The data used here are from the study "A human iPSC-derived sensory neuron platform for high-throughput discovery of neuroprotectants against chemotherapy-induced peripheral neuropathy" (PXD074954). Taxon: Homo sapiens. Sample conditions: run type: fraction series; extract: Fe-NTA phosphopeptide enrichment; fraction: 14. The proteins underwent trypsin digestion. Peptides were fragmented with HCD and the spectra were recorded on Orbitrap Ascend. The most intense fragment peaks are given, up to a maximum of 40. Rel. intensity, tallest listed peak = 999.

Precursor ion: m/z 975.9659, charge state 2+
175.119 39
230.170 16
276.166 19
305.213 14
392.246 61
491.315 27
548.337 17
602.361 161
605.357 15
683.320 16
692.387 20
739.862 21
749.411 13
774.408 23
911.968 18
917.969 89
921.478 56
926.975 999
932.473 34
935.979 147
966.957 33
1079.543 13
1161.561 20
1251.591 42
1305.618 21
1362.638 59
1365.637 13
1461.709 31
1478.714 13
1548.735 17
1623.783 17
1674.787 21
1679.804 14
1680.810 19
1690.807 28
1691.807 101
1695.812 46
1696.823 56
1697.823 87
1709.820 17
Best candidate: [+304.2071]-SVGGSGGGS[+79.9663]FGDNLVTR
Confidence: almost certain, 99%
Lower-ranked matches: -
Elemental formula: C72[13C]7H129N22[15N]2O31P | Error: +0.2 ppm | Intensity explained: 70% | Cleavages seen: 11 of 16 | Observed mass: 1949.917 Da | Order not shown by the fragments: G7-S9, G11-D12, N13-V15
Annotated peaks:
175.119 39 y1
230.170 16 ?
276.166 19 y2
305.213 14 intact tag
392.246 61 b1
491.315 27 b2
548.337 17 b3
602.361 161 y5
605.357 15 b4
683.320 16 ?
692.387 20 b5
739.862 21 ?
749.411 13 b6
774.408 23 y7
911.968 18 ?
917.969 89 ?
921.478 56 y8
926.975 999 p-H3PO4²⁺
932.473 34 b9-H3PO4
935.979 147 ?
966.957 33 p-H2O²⁺
1079.543 13 b10-H3PO4
1161.561 20 y12-H3PO4
1251.591 42 b12-H3PO4
1305.618 21 y14-H3PO4
1362.638 59 y15-H3PO4
1365.637 13 b13-H3PO4
1461.709 31 y16-H3PO4
1478.714 13 b14-H3PO4
1548.735 17 ?
1623.783 17 ?
1674.787 21 ?
1679.804 14 ?
1680.810 19 ?
1690.807 28 ?
1691.807 101 ?
1695.812 46 ?
1696.823 56 ?
1697.823 87 ?
1709.820 17 ?